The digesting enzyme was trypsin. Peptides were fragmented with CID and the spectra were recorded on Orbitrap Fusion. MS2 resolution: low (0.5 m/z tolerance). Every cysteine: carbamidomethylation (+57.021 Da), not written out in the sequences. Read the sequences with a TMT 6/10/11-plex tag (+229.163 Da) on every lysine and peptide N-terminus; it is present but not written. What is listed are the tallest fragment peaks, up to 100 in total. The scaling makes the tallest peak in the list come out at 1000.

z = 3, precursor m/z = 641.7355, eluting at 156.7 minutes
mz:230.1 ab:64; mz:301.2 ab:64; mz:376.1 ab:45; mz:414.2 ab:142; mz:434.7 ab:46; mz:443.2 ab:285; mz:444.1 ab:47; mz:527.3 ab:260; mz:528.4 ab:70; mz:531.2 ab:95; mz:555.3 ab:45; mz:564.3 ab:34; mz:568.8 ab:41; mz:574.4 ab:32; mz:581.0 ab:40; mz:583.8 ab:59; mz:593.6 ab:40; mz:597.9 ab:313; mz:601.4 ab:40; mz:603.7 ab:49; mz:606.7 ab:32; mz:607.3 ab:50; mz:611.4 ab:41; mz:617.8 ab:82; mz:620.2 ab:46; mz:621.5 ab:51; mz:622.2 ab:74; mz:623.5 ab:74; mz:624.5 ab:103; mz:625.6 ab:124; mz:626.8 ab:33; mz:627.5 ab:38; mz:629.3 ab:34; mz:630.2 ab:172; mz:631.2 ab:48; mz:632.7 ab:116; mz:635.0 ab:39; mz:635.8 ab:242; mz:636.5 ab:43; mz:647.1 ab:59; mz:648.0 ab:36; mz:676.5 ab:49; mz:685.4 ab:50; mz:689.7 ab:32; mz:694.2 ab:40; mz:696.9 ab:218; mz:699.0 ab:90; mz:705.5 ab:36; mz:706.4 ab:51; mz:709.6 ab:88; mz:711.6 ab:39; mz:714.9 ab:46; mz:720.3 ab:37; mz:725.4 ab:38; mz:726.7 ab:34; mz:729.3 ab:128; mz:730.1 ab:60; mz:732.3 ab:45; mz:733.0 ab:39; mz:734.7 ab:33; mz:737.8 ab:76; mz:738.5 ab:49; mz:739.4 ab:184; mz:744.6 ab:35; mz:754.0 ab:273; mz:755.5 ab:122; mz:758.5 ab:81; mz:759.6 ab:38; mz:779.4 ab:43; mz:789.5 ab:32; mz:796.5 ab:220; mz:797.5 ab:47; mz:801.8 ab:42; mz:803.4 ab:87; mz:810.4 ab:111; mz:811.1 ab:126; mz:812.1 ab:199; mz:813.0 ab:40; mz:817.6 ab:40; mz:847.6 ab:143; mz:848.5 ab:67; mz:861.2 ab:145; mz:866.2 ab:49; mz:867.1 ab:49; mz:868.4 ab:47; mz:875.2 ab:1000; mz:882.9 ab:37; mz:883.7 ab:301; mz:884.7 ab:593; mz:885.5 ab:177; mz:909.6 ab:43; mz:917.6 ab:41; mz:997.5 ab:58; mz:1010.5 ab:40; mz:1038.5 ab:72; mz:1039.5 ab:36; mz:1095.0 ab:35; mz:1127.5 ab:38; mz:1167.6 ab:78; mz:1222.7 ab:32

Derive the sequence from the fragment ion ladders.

Precursor m/z 641.7355, charge 3+, neutral mass 1922.185 Da.

For the y series, read from the C-terminus and start from water plus a proton (19.018):
y(n) 531.2: +512.2 = an unresolved gap
y(n) 630.2: +99.0 = V
y(n) 729.3: +99.1 = V
y(n) 1127.5: +398.2 = an unresolved gap
Spacing between the final y ion and MH+: 795.7 = an unresolved gap

b series, read from the N-terminus, starting from a proton (1.007):
b1 301.2: +300.2 = A with the terminal +229.16
b2 414.2: +113.0 = L/I
b3 527.3: +113.1 = L/I
b5 739.4: +212.1 = a gap consistent with D + P, or L/I + V
b6 796.5: +57.1 = G
b7 909.6: +113.1 = L/I
b8 1038.5: +128.9 = E

The complement of y 729.3 lies 156.4 from b 1038.5: R

Partial sequence: ALL[212.1]GLERVV[512.2]. I and L are not distinguished.

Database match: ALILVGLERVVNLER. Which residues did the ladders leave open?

The gap of 212.1 is LV, calculated 212.152.
The gap of 512.2 is NLER, calculated 512.271.
Its calculated mass is 1922.188 Da, and the precursor gives 1922.185.

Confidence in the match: 99%
Assignments: {"875.2": "b14(2+)", "597.9": "b9(2+)", "443.2": "y7(2+)", "754.0": "b12(2+)", "527.3": "b3", "635.8": "p-H2O(3+)", "796.5": "b6", "696.9": "b11(2+)", "812.1": "y14(2+)", "739.4": "b5", "630.2": "y5", "414.2": "b2", "729.3": "y6", "755.5": "y13(2+)", "810.4": "b13(2+)", "531.2": "y4", "699.0": "y12(2+)", "803.4": "y14-NH3(2+) or y14-H2O(2+)", "1038.5": "b8", "528.4": "b3 13C", "301.2": "b1", "631.2": "y5 13C", "797.5": "b6 13C", "909.6": "b7", "1127.5": "y9", "1039.5": "b8 13C", "564.3": "y9(2+)"}